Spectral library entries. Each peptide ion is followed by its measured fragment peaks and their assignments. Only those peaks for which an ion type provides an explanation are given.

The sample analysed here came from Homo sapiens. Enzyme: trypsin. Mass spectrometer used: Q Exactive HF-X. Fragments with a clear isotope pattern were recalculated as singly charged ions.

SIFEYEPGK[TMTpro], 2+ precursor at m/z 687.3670
120.081 45.4 Imm-F
136.076 16.4 Imm-Y
173.129 29.0 a2+
201.123 28.4 b2+
249.123 15.1 internal FE-CO
265.118 8.7 internal EY-CO
275.103 4.6 internal EY-H2O
277.118 43.8 internal FE
293.113 11.0 internal EY
305.214 8.9 whole tag
330.182 6.3 b3-H2O+
348.192 13.2 b3+
440.182 7.6 internal FEY
449.240 2.1 a4+
451.320 22.1 y1+
459.224 3.3 b4-H2O+
477.235 4.8 b4+
508.342 16.4 y2+
587.384 1.1 y3-H2O+
605.395 100.0 y3+
716.427 9.7 y4-H2O+
734.438 6.4 y4+
897.501 3.2 y5+
1026.545 1.1 y6+
Probability correct: 0.99

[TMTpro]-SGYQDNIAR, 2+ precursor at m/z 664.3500
112.087 6.2 Imm-R-NH3
136.076 9.2 Imm-Y
158.093 10.8 y1-NH3+
175.119 54.1 y1+
229.130 10.2 y2-NH3+
246.156 9.0 y2+
299.171 2.6 internal NIA
305.214 4.5 whole tag
342.214 2.2 y3-NH3+
349.151 2.1 internal GYQ
358.136 2.8 internal QDN
359.240 5.5 y3+
364.251 2.3 a1+
392.246 7.1 b1+
407.156 2.0 internal YQD
449.268 10.3 b2+
456.257 12.8 y4-NH3+
473.283 100.0 y4+
571.284 4.1 y5-NH3+
584.336 3.9 a3+
588.310 6.1 y5+
612.332 19.1 b3+
655.345 3.1 parent-H2O++
716.369 2.9 y6+
740.391 8.7 b4+
855.417 23.3 b5+
936.455 10.6 y8+
941.466 2.7 a6+
952.435 2.5 b6-NH3+
969.460 27.5 b6+
1054.550 3.2 a7+
1082.544 3.7 b7+
1327.694 84.4 parent+
Probability correct: 0.99

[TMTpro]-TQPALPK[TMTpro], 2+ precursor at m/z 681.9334
141.102 2.0 internal PA-CO
169.097 5.9 internal PA
226.119 1.4 internal QP
282.181 3.2 internal PAL
297.155 2.7 internal QPA
305.214 15.5 whole tag
378.267 6.1 a1+
406.262 31.2 b1+
451.320 11.9 y1+
506.326 9.2 a2+
516.310 8.6 b2-H2O+
534.322 38.1 b2+
548.374 100.0 y2+
631.374 4.8 b3+
661.458 11.8 y3+
674.418 12.8 a4+
702.412 38.0 b4+
732.494 3.0 y4+
787.501 11.6 a5+
798.467 1.3 b5-NH3+
815.496 23.7 b5+
829.548 20.8 y5+
940.579 2.2 y6-NH3+
1362.858 7.0 parent+
Probability correct: 0.99